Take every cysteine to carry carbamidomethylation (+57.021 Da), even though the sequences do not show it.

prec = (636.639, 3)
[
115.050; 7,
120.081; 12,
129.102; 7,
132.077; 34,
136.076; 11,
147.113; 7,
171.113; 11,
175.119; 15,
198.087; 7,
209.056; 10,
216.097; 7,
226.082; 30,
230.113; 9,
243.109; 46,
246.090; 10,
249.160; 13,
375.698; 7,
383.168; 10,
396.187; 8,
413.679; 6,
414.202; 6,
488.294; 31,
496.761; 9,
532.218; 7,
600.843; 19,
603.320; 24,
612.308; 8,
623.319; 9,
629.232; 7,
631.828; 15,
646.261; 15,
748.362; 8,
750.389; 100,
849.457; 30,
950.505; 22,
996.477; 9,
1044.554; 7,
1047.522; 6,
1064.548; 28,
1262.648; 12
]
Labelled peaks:
* 120.081 = imm F
* 175.119 = y1
* 198.087 = int. QS-H2O
* 216.097 = int. QS
* 226.082 = b2-NH3
* 243.109 = b2
* 246.090 = int. MN
* 375.698 = y5++
* 383.168 = b4-H2O
* 488.294 = y3
* 532.218 = b5
* 603.320 = y4
* 623.319 = y10-NH3++
* 629.232 = b6-NH3
* 631.828 = y10++
* 646.261 = b6
* 750.389 = y5
* 849.457 = y6
* 950.505 = y7
* 1047.522 = y8-NH3
* 1064.548 = y8
* 1262.648 = y10
Putative peptide: NQSAMNPTNTVFDAK(gg)R [99%]
Chemical formula: C78H126N26O28S | Share of listed intensity explained: 71% | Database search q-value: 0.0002 | Species: Phaffia rhodozyma | Neutral mass: 1906.895 Da | Residues the ladder does not order: N1-Q2, S3-M5, P7-T8, A14-K15

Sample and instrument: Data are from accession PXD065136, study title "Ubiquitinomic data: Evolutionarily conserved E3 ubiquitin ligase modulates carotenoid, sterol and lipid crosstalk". Organism(s): Phaffia rhodozyma. Sample details: strain: CBS 6938; material: cells; time: 12 h culture; extract: K-ε-GG ubiquitin remnant peptide enrichment. The digest was prepared with trypsin. Spectra were acquired by HCD fragmentation; the instrument was Q Exactive HF-X.